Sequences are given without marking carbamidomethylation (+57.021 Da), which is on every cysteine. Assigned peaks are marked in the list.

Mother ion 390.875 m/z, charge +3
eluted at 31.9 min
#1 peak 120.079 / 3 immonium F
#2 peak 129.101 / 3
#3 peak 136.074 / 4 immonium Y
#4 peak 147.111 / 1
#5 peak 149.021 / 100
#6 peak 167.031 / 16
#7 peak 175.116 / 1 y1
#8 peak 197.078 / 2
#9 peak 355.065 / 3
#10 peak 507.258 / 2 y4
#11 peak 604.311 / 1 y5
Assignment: FKYQPGQFR
ID confidence: high, 90%
Modifications: none; Bond coverage: 3 of 8

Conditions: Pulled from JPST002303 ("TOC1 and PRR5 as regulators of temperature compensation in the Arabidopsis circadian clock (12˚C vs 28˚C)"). Organism of origin: Arabidopsis thaliana. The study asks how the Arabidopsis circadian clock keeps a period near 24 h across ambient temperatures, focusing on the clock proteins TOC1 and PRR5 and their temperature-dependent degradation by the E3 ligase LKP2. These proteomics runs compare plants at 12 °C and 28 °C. The enzyme used for digestion was trypsin. These are HCD spectra acquired on Orbitrap Exploris 480.